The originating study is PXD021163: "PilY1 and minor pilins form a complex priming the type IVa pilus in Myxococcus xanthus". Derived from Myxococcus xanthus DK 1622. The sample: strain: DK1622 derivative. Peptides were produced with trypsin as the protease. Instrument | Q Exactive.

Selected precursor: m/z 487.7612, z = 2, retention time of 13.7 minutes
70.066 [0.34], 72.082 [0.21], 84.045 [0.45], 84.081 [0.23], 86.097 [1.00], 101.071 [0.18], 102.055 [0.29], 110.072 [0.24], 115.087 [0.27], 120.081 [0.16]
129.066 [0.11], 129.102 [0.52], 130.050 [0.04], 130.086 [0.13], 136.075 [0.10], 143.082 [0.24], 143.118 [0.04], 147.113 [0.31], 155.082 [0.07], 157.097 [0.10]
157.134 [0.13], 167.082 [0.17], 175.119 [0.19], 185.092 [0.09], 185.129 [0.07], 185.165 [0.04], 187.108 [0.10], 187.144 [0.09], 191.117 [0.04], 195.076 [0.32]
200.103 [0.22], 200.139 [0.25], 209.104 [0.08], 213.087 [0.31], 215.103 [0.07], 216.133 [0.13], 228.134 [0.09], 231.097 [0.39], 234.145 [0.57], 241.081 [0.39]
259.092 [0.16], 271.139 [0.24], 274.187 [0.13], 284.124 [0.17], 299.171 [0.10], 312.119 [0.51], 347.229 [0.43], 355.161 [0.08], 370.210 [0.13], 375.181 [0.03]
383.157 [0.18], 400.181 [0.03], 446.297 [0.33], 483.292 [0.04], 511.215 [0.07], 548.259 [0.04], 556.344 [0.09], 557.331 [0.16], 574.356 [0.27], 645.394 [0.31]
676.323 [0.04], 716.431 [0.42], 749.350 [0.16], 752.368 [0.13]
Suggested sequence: EEAAQVLSK [0.99]
PTMs: none
Backbone bonds with an ion: 7 of 8
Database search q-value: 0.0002
Order not shown by the fragments: none
Ion assignments: imm(L/I) at 86.097, y2+ at 234.145, y1-H2O+ at 129.102, b3-H2O+ at 312.119, imm(E-H2O) at 84.045, y3+ at 347.229, y7+ at 716.431, b2-H2O+ at 241.081, a2+ at 231.097, y4+ at 446.297, y6+ at 645.394, y1+ at 147.113, a1+ at 102.055, y5+ at 574.356, AA-CO internal at 115.087, QV-CO internal at 200.139, AA internal at 143.082, AAQ internal at 271.139, imm(K-NH3) at 84.081, AQ internal at 200.103, imm(V) at 72.082, imm(Q) at 101.071, b4-H2O+ at 383.157, y5-NH3+ at 557.331, b2+ at 259.092, AAQV internal at 370.210, y1-NH3+ at 130.086, y2-H2O+ at 216.133, AQV internal at 299.171, QV internal at 228.134, y5-H2O+ at 556.344, b5-H2O+ at 511.215, EAAQ internal at 400.181